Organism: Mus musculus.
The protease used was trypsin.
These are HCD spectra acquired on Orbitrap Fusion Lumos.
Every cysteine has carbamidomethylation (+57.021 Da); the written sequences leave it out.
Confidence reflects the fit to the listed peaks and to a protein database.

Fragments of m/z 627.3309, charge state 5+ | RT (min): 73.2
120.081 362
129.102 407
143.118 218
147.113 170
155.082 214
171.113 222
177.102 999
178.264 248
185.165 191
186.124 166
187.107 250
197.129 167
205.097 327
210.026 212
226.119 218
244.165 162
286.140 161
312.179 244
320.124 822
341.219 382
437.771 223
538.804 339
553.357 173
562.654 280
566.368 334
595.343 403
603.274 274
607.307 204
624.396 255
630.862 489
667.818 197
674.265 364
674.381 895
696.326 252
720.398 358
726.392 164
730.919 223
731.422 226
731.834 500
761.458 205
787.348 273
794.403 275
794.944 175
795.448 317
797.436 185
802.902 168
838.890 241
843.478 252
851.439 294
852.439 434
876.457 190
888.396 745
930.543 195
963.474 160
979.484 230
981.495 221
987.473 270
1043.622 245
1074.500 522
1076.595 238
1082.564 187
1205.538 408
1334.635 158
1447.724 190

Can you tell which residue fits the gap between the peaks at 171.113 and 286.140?
The gap comes to 115.027. The residue that fits is aspartate (D), residue mass 115.027.

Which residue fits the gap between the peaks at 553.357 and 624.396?
Observed 71.039, residue mass 71.037, matched to alanine (A).

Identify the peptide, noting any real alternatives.
VADALANAAGHLDDLPGALSALSDLHAHKLR
Conf.: 90%

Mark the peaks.
- 553.357: y4
- 624.396: y5
- 761.458: y6
- 437.771: y7++
- 1076.595: y9
- 538.804: y9++
- 595.343: y10++
- 630.862: y11++
- 674.381: y12++
- 730.919: y13++
- 794.944: y15++
- 843.478: y16++
- 562.654: y16+++
- 171.113: b2
- 286.140: b3
- 1334.635: b14
- 667.818: b14++
- 1447.724: b15
- 143.118: a2
- 226.119: int. PGA
- 731.422: y13++ 13C
- 795.448: y15++ 13C
Probably co-isolated: AGKPVICATQMLESMIK [z=3] - y1 147.113, b6 566.368, y6 720.398, b7 726.392, b8 797.436, y7 851.439